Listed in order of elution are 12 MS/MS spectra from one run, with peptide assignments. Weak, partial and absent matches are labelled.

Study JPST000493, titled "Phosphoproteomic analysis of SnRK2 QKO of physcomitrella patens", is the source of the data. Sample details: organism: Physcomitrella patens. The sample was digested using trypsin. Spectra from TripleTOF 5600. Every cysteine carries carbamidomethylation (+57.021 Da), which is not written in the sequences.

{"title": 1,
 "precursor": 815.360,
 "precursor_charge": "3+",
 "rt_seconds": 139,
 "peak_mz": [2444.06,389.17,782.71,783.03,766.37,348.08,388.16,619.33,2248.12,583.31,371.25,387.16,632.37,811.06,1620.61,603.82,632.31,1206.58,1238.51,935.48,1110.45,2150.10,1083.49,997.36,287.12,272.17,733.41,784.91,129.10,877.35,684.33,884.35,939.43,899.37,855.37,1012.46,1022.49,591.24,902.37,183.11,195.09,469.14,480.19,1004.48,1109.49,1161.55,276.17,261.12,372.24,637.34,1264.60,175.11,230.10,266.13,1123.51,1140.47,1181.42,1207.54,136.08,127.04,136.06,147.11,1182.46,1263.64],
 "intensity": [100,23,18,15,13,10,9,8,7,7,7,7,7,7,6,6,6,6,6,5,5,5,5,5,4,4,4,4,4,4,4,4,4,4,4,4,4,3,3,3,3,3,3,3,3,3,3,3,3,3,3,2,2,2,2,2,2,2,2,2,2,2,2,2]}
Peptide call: KDDGIS[Phospho]GDEIAGPSSDSTPTTSVK - 90%
Ion assignments:
y1-18	129.10
y1	147.11
b11^2+	591.24
y13^2+	632.31
y6	632.37
y7	733.41
p-98^3+	782.71
b9-98	899.37
y9	935.48
b9	997.36
y10-18	1004.48
b10-98	1012.46
y10	1022.49
b11-98	1083.49
y23-98^2+	1109.49
b10	1110.45
b23-18^2+	1140.47
y12	1206.58
b12	1238.51

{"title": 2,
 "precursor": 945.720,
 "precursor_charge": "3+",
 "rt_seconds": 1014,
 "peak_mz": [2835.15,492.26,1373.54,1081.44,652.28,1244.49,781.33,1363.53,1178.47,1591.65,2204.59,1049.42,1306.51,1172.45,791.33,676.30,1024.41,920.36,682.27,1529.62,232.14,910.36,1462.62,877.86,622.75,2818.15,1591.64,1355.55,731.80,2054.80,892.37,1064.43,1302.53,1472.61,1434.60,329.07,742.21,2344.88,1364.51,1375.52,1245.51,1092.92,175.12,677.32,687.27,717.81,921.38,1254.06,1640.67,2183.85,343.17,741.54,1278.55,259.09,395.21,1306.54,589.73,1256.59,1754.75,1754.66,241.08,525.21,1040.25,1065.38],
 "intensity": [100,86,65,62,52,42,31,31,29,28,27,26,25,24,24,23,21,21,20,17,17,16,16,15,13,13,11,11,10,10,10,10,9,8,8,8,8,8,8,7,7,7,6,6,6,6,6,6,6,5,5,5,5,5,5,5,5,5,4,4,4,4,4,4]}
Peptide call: RADFGEDEEEQGVEYGNEECPYGR - 99%
Ion assignments:
y1	175.12
y2	232.14
EE-18 internal	241.08
EE internal	259.09
b3	343.17
y3	395.21
y4	492.26
b9^2+	525.21
b10^2+	589.73
y10^2+	622.75
y5	652.28
b6	676.30
b12^2+	682.27
y11^2+	687.27
b13^2+	731.80
y6	781.33
b7	791.33
b15^2+	877.86
y7-18	892.37
y7	910.36
b8	920.36
y8	1024.41
b9	1049.42
y9	1081.44
b20^2+	1172.45
b10	1178.47
y10	1244.49
b11	1306.51
y11-18	1355.55
b12	1363.53
y11	1373.54
a13	1434.60
b13	1462.62
y12	1472.61
y13	1529.62
b14	1591.65
y14-17	1640.67
b18	2054.80
b19	2183.85

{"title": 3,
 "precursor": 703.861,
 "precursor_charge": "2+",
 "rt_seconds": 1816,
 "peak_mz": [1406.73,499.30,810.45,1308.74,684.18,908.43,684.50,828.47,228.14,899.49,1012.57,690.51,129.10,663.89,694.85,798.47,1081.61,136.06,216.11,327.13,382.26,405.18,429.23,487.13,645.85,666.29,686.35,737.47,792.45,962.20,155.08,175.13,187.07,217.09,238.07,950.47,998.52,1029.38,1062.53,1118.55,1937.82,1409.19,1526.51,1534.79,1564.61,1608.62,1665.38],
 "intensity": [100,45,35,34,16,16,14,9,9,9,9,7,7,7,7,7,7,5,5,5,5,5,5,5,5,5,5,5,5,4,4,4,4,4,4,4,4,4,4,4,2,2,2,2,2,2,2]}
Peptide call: ARS[Phospho]LTLADPLNR - 90%
Ion assignments:
b2	228.14
y4	499.30
p-18^2+	694.85
b8-98	810.45
y8	899.49
b8	908.43
y9	1012.57
y10-98	1081.61
b10	1118.55

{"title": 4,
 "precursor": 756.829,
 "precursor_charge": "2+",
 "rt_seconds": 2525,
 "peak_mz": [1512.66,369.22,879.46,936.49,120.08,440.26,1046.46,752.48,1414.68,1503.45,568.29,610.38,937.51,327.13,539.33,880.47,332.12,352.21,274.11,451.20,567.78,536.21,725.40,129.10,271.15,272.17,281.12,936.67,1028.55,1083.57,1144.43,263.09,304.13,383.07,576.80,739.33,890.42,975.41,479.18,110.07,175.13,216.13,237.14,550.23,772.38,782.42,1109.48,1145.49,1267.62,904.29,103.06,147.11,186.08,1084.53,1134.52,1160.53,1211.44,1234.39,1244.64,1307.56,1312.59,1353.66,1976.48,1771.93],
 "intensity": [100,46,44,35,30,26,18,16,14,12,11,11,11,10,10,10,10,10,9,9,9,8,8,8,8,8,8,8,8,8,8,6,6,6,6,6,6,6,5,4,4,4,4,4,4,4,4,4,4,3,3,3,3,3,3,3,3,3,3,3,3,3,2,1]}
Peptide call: FDS[Phospho]FGPGDAVAPPR - 99%
Ion assignments:
imm F	120.08
y2	272.17
GPGD internal	327.13
b3-98	332.12
y3	369.22
y4	440.26
b5-98	536.21
y5	539.33
y12-98^2+	576.80
y6	610.38
y7	725.40
y8	782.42
y9	879.46
y10	936.49
b10-98	975.41
b11-98	1046.46
y11	1083.57
b11	1144.43
y13-98	1267.62
p	1512.66

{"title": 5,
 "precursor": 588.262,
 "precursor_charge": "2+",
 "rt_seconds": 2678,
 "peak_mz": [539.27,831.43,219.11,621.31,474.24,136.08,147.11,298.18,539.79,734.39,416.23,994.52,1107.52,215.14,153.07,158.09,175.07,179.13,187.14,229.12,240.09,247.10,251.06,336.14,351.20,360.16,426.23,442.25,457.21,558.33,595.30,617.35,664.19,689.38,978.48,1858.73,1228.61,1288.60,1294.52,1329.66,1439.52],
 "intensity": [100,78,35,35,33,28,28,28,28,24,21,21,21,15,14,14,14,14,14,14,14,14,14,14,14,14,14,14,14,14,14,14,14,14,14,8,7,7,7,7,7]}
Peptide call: T[Phospho]YPLFSPDR - 85% or TY[Phospho]PLFSPDR - 10%
The doubt is over which residue is modified.
Ion assignments, assuming the first:
imm Y	136.08
y7^2+	416.23
y4-17	457.21
y4	474.24
p-98^2+	539.27
y5	621.31
y6	734.39
y7	831.43
y8	994.52

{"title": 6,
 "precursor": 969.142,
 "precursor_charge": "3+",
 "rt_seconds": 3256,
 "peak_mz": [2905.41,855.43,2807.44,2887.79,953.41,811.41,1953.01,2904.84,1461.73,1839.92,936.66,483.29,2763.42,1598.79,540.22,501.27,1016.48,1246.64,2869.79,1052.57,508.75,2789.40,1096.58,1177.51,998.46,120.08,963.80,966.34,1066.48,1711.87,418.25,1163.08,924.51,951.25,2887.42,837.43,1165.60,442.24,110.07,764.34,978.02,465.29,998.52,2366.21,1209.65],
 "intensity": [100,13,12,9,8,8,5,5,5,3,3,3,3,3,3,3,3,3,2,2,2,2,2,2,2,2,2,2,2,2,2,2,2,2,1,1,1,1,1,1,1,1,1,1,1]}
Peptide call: KGSPLPSSYTLDSQHIQIPTSQPTS[Phospho]R - 60% or KGSPLPSSYTLDSQHIQIPTSQPT[Phospho]SR - 30%
The doubt is over which residue is modified.
Ion assignments, assuming the first:
imm H	110.07
y4-98	442.24
b5-18	465.29
b5	483.29
y4	540.22
y8-98	855.43
y8	953.41
y9	1066.48
y10-98	1096.58
y21-98^2+	1163.08
y11-98	1209.65
b12	1246.64
b14	1461.73
b15	1598.79
b16	1711.87
b17	1839.92
b18	1953.01
b22	2366.21
p	2905.41

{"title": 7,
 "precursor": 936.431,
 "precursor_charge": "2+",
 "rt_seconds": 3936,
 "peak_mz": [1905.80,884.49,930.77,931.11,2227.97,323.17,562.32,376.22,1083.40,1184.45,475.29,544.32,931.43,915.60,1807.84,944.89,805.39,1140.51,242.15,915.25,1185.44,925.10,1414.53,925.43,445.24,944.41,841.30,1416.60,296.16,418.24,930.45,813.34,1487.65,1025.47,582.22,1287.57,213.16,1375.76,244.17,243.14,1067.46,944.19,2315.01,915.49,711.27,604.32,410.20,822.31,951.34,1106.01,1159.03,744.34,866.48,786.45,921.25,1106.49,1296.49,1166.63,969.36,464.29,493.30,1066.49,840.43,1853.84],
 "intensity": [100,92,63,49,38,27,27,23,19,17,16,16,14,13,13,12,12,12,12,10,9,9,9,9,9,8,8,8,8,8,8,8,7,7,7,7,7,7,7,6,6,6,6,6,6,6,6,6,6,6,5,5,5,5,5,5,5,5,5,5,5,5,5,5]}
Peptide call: ELAAAEFDGYSDDELVK - 90%
Ion assignments:
b3-18	296.16
y7	805.39
y9	1025.47
b10	1067.46
y10	1140.51
y11	1287.57
y12	1416.60
y13	1487.65

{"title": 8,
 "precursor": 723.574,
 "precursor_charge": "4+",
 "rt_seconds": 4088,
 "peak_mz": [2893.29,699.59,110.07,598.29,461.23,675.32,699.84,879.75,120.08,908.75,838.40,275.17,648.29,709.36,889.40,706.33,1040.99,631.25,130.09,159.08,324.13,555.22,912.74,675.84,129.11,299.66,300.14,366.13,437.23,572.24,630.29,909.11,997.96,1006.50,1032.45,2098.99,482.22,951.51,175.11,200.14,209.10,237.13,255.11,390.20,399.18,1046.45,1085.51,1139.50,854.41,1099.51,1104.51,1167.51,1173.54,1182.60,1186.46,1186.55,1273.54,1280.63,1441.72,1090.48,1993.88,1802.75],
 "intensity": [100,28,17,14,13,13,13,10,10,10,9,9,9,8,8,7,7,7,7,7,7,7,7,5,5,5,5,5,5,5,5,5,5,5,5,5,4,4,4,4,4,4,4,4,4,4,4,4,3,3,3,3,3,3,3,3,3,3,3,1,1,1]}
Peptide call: ASGEDRPSNFFNRLDSFS[Phospho]SVHADGAK - 25% or ASGEDRPSNFFNRLDS[Phospho]FSSVHADGAK - 25% or ASGEDRPSNFFNRLDSFSS[Phospho]VHADGAK - 20% or ASGEDRPS[Phospho]NFFNRLDSFSSVHADGAK - 20%
The doubt is over which residue is modified.
Ion assignments, assuming the first:
imm H	110.07
imm F	120.08
y1-17	130.09
b2	159.08
y2-18	200.14
y3	275.17
y6^2+	299.66
y4	390.20
y5	461.23
y6	598.29
y19-98^2+	1040.99
y18^2+	1046.45

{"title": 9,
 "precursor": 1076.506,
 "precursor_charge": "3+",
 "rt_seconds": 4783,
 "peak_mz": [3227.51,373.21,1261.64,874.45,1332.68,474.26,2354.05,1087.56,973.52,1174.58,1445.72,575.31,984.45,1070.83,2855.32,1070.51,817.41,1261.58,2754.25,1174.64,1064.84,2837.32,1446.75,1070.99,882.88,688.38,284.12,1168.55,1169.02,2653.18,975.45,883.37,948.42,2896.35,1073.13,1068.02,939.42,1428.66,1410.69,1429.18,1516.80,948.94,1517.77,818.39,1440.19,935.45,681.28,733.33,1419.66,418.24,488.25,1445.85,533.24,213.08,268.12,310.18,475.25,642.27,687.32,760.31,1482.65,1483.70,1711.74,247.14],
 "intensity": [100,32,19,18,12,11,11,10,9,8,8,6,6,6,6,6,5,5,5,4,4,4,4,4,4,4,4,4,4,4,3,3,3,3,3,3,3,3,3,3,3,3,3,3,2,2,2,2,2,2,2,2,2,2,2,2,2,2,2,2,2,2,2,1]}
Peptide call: ETT[Phospho]PADTM[Oxidation]PRVESSLALASSNVGEITTPEK - 35% or ETTPADTM[Oxidation]PRVES[Phospho]SLALASSNVGEITTPEK - 20% or ETTPADT[Phospho]M[Oxidation]PRVESSLALASSNVGEITTPEK - 10% or ET[Phospho]TPADTM[Oxidation]PRVESSLALASSNVGEITTPEK - 10% or another sequence or form - 25%
The doubt is over which residue is modified.
Ion assignments, assuming the first:
b2-18	213.08
PAD internal	284.12
y3	373.21
y4	474.26
y5	575.31
y6	688.38
y8	874.45
b16-18^2+	882.88
b16-17^2+	883.37
b17-18^2+	939.42
b17^2+	948.42
y9	973.52
b18-17^2+	975.45
p-18^3+	1070.51
p-17^3+	1070.83
b20^2+	1070.99
y10	1087.56
b22-17^2+	1169.02
y11	1174.58
b24-18^2+	1261.58
y12	1261.64
y13	1332.68
b27-17^2+	1419.66
y14	1445.72
y15	1516.80
b15	1711.74
b22	2354.05
b25	2653.18
b26	2754.25
b27-18	2837.32
b27	2855.32
p	3227.51

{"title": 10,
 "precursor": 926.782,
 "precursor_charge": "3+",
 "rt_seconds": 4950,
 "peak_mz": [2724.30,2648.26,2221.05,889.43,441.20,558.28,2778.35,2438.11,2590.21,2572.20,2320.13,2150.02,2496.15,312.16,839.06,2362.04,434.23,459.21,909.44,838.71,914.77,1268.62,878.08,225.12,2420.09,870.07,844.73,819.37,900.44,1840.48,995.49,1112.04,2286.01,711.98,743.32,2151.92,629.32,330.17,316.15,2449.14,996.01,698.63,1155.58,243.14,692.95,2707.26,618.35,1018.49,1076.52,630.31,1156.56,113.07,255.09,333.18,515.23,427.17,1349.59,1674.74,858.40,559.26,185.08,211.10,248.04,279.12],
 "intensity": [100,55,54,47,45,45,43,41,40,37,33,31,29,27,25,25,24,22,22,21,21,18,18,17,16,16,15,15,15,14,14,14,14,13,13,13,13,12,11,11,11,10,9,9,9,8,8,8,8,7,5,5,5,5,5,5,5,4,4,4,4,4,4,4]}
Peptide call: [Acetyl]-SISEVACTYACLILHDDGIAITADK - 99%
Ion assignments:
b2-18	225.12
b2	243.14
b3-18	312.16
y3-17	316.15
y3	333.18
y4	434.23
b4-18	441.20
b4	459.21
b5	558.28
y6	618.35
b6	629.32
y18^2+	995.49
y10	1018.49
y11	1155.58
y12	1268.62
y19	2150.02
y20	2221.05
y21	2320.13
y22	2449.14

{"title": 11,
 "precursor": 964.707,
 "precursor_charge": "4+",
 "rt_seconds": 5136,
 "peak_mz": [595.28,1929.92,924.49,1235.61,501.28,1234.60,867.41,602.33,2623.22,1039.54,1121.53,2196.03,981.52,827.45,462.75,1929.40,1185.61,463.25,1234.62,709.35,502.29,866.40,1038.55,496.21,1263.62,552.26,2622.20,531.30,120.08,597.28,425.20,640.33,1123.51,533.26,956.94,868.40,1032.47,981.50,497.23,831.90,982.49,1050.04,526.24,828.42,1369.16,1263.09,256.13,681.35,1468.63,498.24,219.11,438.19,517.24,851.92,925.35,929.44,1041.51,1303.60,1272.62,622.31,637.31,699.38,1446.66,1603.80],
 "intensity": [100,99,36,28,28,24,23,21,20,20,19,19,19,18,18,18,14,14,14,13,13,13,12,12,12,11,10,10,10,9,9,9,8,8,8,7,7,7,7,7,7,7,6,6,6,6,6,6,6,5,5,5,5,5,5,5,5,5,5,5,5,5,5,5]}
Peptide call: HSAEAVPSSPSALPDQS[Phospho]PALGGVNSFSFGGPPQTPQTR - 80% or HSAEAVPSSPSALPDQSPALGGVNS[Phospho]FSFGGPPQTPQTR - 10%
The doubt is over which residue is modified.
Ion assignments, assuming the first:
imm F	120.08
PSA internal	256.13
y8^2+	462.75
b5	496.21
y4	501.28
b12-18^2+	552.26
b6	595.28
y5	602.33
y7	827.45
y16-17^2+	851.92
b9	866.40
y8	924.49
y9	981.50
b11-18	1032.47
y10	1038.55
b12	1121.53
y11	1185.61
b13	1234.60
b13 isotope	1235.61
y24^2+	1263.09
y12	1272.62
b15	1446.66
y19-17	1929.92
y25	2622.20
y25 isotope	2623.22

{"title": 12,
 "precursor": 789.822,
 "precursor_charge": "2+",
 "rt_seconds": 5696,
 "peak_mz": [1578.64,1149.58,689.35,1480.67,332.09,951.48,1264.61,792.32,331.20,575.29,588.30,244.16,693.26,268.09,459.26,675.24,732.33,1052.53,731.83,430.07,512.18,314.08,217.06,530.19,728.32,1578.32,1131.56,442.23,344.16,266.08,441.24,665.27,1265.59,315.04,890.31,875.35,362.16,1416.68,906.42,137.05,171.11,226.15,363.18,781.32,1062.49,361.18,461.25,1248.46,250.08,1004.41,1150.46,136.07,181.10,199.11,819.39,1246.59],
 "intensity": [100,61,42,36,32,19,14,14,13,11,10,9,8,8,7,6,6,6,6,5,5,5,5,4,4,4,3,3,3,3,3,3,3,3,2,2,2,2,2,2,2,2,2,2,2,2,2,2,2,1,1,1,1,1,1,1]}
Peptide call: S[Phospho]M[Oxidation]DPTYVTEQSPK - 99%
Ion assignments:
imm Y	136.07
PT-28 internal	171.11
PT-18 internal	181.10
PT internal	199.11
b2-98	217.06
y2	244.16
b2	315.04
y3	331.20
b3-98	332.09
b3	430.07
y4-18	441.24
y4-17	442.23
y4	459.26
b5-98	530.19
y10^2+	575.29
y5	588.30
y6	689.35
b6-98	693.26
p-17^2+	781.32
b7-98	792.32
b7	890.31
y8	951.48
y9	1052.53
y10-18	1131.56
y10	1149.58
b10-98	1150.46
y11-18	1246.59
b10	1248.46
y11	1264.61
p	1578.64